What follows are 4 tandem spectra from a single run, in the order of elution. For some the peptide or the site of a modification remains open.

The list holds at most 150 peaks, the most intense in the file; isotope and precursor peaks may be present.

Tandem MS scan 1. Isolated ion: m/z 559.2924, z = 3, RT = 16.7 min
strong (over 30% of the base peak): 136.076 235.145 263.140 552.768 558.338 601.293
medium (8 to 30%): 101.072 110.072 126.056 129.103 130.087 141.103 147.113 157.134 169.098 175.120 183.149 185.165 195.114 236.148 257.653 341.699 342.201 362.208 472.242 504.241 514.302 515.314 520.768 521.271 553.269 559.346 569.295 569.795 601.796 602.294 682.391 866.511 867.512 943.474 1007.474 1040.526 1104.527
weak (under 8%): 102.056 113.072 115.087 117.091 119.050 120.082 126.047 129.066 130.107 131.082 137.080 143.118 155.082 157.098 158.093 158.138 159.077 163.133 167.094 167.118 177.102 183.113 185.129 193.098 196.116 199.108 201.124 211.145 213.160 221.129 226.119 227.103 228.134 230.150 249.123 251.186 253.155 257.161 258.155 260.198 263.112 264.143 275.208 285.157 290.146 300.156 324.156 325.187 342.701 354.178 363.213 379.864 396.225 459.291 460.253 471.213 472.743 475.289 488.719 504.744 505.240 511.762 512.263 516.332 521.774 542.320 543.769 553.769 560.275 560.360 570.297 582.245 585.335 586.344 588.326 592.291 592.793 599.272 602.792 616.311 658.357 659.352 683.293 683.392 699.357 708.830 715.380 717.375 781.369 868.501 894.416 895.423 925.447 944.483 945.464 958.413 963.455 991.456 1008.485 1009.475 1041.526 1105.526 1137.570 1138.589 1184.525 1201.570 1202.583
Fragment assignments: 136.076 is imm(Y), 235.145 is a_2, 263.140 is b_2, 552.768 is y_9 2+, 601.293 is y_10 2+, 129.103 is y_1-H2O, 601.796 is y_10 2+ isotope, 553.269 is y_9 2+ isotope, 520.768 is y_9-CH4SO 2+, 569.295 is y_10-CH4SO 2+, 1007.474 is y_8, 147.113 is y_1, 1104.527 is y_9, 943.474 is y_8-CH4SO, 504.241 is y_8 2+, 602.294 is y_10 2+ 2nd isotope, 362.208 is b_3, 185.165 is VL-CO internal, 521.271 is y_9-CH4SO 2+ isotope, 569.795 is y_10-CH4SO 2+ isotope, 130.087 is y_1-NH3, 195.114 is PP internal, 1040.526 is y_9-CH4SO, 183.149 is LP-CO internal, 236.148 is a_2 isotope, 472.242 is y_8-CH4SO 2+, 553.769 is y_9 2+ 2nd isotope, 137.080 is imm(Y) isotope, 1105.526 is y_9 isotope, 504.744 is y_8 2+ isotope, 1041.526 is y_9-CH4SO isotope, 264.143 is b_2 isotope, 1008.485 is y_8 isotope, 944.483 is y_8-CH4SO isotope, 472.743 is y_8-CH4SO 2+ isotope, 227.103 is PE internal, 102.056 is imm(E), 167.118 is PP-CO internal, 1201.570 is y_10, 211.145 is LP internal, 213.160 is VL internal, 1202.583 is y_10 isotope, 570.297 is y_10-CH4SO 2+ 2nd isotope, 521.774 is y_9-CH4SO 2+ 2nd isotope, 199.108 is PE-CO internal, 230.150 is TK internal, 130.107 is y_1-H2O isotope, 324.156 is PPE internal, 717.375 is y_6-CH4SO, 275.208 is y_2, 475.289 is b_4, 459.291 is y_4-CH4SO, 582.245 is PPEEE internal, 363.213 is b_3 isotope, 592.291 is y_10-H2O 2+, 602.792 is y_10 2+ 3rd isotope, 592.793 is y_10-H2O 2+ isotope, 196.116 is PP internal isotope
Potential peptides:
1. VYVLPPPEEEM[+15.9949]TKK (0.98)

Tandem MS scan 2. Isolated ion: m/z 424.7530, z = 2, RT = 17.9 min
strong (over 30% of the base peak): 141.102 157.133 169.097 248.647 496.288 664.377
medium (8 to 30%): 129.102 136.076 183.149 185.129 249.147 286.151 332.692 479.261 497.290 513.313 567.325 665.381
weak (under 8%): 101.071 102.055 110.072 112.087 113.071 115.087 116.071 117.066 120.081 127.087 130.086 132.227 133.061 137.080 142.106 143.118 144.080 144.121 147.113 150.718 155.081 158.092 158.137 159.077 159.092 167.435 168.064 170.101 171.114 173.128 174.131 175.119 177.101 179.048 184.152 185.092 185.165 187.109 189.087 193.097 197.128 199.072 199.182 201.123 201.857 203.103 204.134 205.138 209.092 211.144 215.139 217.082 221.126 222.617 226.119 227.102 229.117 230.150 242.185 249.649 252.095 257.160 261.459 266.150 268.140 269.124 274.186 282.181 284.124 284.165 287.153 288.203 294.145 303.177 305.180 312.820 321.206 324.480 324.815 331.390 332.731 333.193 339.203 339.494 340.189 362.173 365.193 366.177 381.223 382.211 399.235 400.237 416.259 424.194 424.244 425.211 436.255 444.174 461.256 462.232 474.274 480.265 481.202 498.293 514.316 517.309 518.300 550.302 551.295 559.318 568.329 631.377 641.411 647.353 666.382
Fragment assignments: 496.288 is y_4, 141.102 is PA-CO internal, 157.133 is a_2, 248.647 is y_4 2+, 664.377 is y_6, 169.097 is PA internal, 286.151 is y_2, 497.290 is y_4 isotope, 567.325 is y_5, 665.381 is y_6 isotope, 332.692 is y_6 2+, 185.129 is b_2, 479.261 is y_4-NH3, 183.149 is LP-CO internal, 249.147 is y_4 2+ isotope, 211.144 is LP internal, 175.119 is y_1, 399.235 is y_3, 568.329 is y_5 isotope, 333.193 is y_6 2+ isotope, 158.137 is a_2 isotope, 170.101 is PA internal isotope, 142.106 is PA-CO internal isotope, 480.265 is y_4-NH3 isotope, 498.293 is y_4 2nd isotope, 647.353 is y_6-NH3, 381.223 is y_3-H2O, 112.087 is imm(R-NH3), 287.153 is y_2 isotope, 666.382 is y_6 2nd isotope, 266.150 is PAP internal, 282.181 is b_3, 550.302 is y_5-NH3, 269.124 is y_2-NH3, 158.092 is y_1-NH3, 284.165 is y_5 2+, 382.211 is y_3-NH3, 249.649 is y_4 2+ 2nd isotope, 400.237 is y_3 isotope, 268.140 is y_2-H2O, 184.152 is LP-CO internal isotope
Potential peptides:
1. ALPAPIE[-18.0106]R (0.90)

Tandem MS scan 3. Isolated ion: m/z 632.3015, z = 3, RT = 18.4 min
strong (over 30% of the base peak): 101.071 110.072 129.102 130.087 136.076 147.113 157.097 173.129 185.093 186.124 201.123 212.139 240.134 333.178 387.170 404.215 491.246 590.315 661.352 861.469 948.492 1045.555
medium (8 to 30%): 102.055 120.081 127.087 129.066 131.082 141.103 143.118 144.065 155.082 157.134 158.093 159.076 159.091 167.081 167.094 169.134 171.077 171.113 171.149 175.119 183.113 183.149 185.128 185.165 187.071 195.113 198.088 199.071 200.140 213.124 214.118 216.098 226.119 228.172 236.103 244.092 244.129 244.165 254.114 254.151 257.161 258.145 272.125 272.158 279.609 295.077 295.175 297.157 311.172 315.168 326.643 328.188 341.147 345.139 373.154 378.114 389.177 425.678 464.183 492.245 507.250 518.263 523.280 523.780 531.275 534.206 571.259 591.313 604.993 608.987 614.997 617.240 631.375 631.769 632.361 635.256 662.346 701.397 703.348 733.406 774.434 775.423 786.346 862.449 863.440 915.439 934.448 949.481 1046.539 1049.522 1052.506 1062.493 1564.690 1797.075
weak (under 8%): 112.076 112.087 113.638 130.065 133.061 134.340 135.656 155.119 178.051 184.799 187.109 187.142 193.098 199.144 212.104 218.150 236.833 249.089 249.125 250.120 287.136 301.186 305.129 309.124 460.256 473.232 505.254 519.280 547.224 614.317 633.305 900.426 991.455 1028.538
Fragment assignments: 661.352 is y_7, 129.102 is y_1-H2O, 491.246 is y_5, 147.113 is y_1, 590.315 is y_6, 948.492 is y_10, 387.170 is b_3, 101.071 is imm(Q), 130.087 is y_1-NH3, 404.215 is y_4, 1045.555 is y_11, 861.469 is y_9, 333.178 is y_3, 774.434 is y_8, 534.206 is b_4, 102.055 is imm(E), 254.114 is SPS-H2O internal, 258.145 is y_2-H2O, 523.280 is y_11 2+, 617.240 is b_5-H2O, 492.245 is y_5 isotope, 786.346 is b_7-CH4SO, 216.098 is SAG internal, 198.088 is SAG-H2O internal, 591.313 is y_6 isotope, 254.151 is SLA-H2O internal, 272.125 is SPS internal, 635.256 is b_5, 571.259 is b_5-CH4SO, 523.780 is y_11 2+ isotope, 315.168 is y_3-H2O, 167.094 is y_3 2+, 464.183 is M[+15.9949]TQS internal, 272.158 is SLA internal, 345.139 is SAGE internal, 1028.538 is y_11-NH3, 473.232 is y_5-H2O
Potential peptides:
1. [+27.9949]-NIMM[+15.9949]TQSPSSLAVSAGEK (0.85)

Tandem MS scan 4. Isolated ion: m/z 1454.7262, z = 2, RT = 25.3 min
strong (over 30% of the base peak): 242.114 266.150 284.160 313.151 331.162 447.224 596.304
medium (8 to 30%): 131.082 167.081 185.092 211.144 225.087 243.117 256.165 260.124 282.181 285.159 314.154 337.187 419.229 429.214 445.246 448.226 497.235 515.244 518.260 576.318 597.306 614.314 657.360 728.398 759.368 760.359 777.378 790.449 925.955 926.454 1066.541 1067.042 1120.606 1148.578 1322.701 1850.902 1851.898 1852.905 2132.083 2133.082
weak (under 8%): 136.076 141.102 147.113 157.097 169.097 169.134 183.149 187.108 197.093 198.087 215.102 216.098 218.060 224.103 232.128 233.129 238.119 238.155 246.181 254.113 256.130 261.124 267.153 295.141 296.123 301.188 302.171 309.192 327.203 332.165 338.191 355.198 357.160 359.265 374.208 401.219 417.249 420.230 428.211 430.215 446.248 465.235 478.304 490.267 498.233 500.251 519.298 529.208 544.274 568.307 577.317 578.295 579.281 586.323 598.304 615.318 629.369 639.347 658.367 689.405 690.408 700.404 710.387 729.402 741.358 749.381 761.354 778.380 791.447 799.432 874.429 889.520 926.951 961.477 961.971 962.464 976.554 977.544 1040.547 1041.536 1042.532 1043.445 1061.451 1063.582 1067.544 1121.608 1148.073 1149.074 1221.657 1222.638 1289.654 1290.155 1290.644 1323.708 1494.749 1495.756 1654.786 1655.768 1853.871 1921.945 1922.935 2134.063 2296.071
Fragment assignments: 242.114 is b_2-H2O, 313.151 is b_3-H2O, 331.162 is b_3, 596.304 is b_6-H2O, 447.224 is PSVY internal, 284.160 is PSV internal, 266.150 is PSV-H2O internal, 1851.898 is y_18 isotope, 1850.902 is y_18, 576.318 is y_5, 497.235 is b_5-H2O, 260.124 is b_2, 131.082 is a_1, 282.181 is PLA internal, 790.449 is y_7, 597.306 is b_6-H2O isotope, 1067.042 is y_21 2+ isotope, 777.378 is b_7, 614.314 is b_6, 2133.082 is y_21 isotope, 167.081 is PS-H2O internal, 759.368 is b_7-H2O, 185.092 is PS internal, 1066.541 is y_21 2+, 1322.701 is y_13, 1852.905 is y_18 2nd isotope, 314.154 is b_3-H2O isotope, 657.360 is PSVYPL internal, 448.226 is PSVY internal isotope, 926.454 is y_18 2+ isotope, 1120.606 is y_11, 2132.083 is y_21, 925.955 is y_18 2+, 1148.578 is y_22 2+ isotope, 515.244 is b_5, 445.246 is YPLA internal, 211.144 is PL internal, 243.117 is b_2-H2O isotope, 332.165 is b_3 isotope, 183.149 is PL-CO internal, 689.405 is y_6, 355.198 is APSV internal, 791.447 is y_7 isotope, 1290.155 is y_25 2+ isotope, 238.119 is APS-H2O internal, 976.554 is y_9, 1067.544 is y_21 2+ 2nd isotope, 1148.073 is y_22 2+, 169.097 is AP internal, 261.124 is YP internal, 586.323 is a_6, 1221.657 is y_12, 1494.749 is y_15, 1922.935 is y_19 isotope, 1149.074 is y_22 2+ 2nd isotope, 1654.786 is y_16, 1323.708 is y_13 isotope, 577.317 is y_5 isotope, 428.211 is b_4, 256.130 is APS internal, 778.380 is b_7 isotope, 478.304 is PLAPV internal, 246.181 is y_2, 961.971 is y_19 2+ isotope, 1121.608 is y_11 isotope, 374.208 is YPL internal, 961.477 is y_19 2+, 1921.945 is y_19, 529.208 is PVC[+57.0215]GD internal, 615.318 is b_6 isotope, 136.076 is imm(Y), 232.128 is a_2, 519.298 is y_4, 1495.756 is y_15 isotope, 926.951 is y_18 2+ 2nd isotope, 430.215 is GC[+57.0215]LV internal, 147.113 is y_1, 1040.547 is b_10-H2O, 889.520 is y_8, 157.097 is PS-CO internal, 218.060 is C[+57.0215]G internal, 357.160 is PVC[+57.0215] internal, 1063.582 is y_10, 359.265 is y_3, 544.274 is PSVYP internal, 267.153 is PSV-H2O internal isotope, 446.248 is YPLA internal isotope, 1289.654 is y_25 2+, 749.381 is a_7, 187.108 is SV internal, 690.408 is y_6 isotope, 874.429 is b_8, 658.367 is PSVYPL internal isotope, 141.102 is AP-CO internal, 233.129 is YP-CO internal, 598.304 is b_6-H2O 2nd isotope
Potential peptides:
1. [+57.0215]-TTAPSVYPLAPVC[+57.0215]GDTTGSSVTLGC[+57.0215]LVK (0.75)

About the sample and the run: The peptides come from proteins digested with trypsin. The instrument in this experiment was Q Exactive HF; ions were fragmented by HCD.